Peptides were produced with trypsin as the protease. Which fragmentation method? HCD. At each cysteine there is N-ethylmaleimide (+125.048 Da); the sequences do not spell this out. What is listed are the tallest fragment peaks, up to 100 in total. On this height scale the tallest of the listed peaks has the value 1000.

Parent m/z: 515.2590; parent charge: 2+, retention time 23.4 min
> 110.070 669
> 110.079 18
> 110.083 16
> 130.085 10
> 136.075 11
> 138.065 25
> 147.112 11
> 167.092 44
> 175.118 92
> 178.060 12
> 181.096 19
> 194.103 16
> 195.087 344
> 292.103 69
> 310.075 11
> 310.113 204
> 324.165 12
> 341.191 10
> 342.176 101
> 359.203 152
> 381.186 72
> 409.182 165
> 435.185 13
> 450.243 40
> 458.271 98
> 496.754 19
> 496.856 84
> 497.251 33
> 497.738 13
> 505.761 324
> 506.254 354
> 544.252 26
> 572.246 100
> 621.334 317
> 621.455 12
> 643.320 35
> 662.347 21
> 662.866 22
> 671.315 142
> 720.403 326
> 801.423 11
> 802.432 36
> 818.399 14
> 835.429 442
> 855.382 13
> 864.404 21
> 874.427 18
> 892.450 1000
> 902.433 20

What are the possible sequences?
HGDVYVPSR [near certain, 99%]

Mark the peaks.
* 892.450 = y8
* 110.070 = immonium H
* 835.429 = y7
* 506.254 = prec-H2O(2+)
* 195.087 = b2
* 720.403 = y6
* 621.334 = y5
* 310.113 = b3
* 409.182 = b4
* 359.203 = y3
* 671.315 = b6
* 342.176 = y3-NH3
* 572.246 = b5
* 458.271 = y4
* 175.118 = y1
* 381.186 = a4
* 292.103 = b3-H2O
* 167.092 = a2
* 643.320 = a6
* 544.252 = a5
* 818.399 = y7-NH3
* 435.185 = internal-GDVY
* 136.075 = immonium Y
* 341.191 = y3-H2O

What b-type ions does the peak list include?
b2, b3, b4, b5 and b6.